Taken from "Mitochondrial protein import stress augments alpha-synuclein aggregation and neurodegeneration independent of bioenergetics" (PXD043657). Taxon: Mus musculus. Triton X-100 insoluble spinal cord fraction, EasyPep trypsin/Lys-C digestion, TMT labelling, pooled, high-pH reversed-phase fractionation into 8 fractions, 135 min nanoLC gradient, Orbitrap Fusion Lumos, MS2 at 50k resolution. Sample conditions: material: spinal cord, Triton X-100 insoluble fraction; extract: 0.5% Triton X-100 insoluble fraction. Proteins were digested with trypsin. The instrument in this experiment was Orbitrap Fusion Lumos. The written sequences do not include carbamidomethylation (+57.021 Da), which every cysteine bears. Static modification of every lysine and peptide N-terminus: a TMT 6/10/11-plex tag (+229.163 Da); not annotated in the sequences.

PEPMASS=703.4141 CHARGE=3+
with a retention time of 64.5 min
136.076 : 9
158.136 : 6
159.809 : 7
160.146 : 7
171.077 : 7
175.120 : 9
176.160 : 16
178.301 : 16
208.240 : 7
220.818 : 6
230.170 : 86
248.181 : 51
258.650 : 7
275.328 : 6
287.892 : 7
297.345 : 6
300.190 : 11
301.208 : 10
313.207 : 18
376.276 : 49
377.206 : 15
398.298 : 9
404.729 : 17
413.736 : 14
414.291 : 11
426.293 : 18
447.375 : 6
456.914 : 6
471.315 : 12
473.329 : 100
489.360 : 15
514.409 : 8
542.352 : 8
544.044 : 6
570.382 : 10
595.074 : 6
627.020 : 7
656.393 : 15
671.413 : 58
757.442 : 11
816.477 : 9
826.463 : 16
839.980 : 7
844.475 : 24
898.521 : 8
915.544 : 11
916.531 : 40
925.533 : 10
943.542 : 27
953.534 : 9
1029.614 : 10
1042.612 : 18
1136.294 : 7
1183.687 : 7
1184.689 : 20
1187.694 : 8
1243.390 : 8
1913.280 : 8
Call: ALQGGTSVVIANGTHPK [very high, 99%]
Mods: only the fixed ones
Cleavages seen: 11 of 16
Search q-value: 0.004
From protein: Delta-1-pyrroline-5-carboxylate synthase (Aldh18a1, Q9Z110)
Protein positions: 318-334
Protein's organism: Mus musculus
Measured neutral mass: 2107.220 Da
Specificity: one end was not made by the enzyme
Residues whose order the peaks leave open: A11-H15
Peaks accounted for: [(473.329, "y2+"), (230.170, "tag ion"), (376.276, "y1+"), (943.542, "b8+"), (844.475, "b7+"), (1042.612, "b9+"), (826.463, "b7-H2O+"), (656.393, "b5+"), (915.544, "a8+"), (414.291, "b2+"), (757.442, "b6+"), (301.208, "b1+"), (925.533, "b8-H2O+"), (816.477, "a7+"), (953.534, "y7+"), (542.352, "b3+")]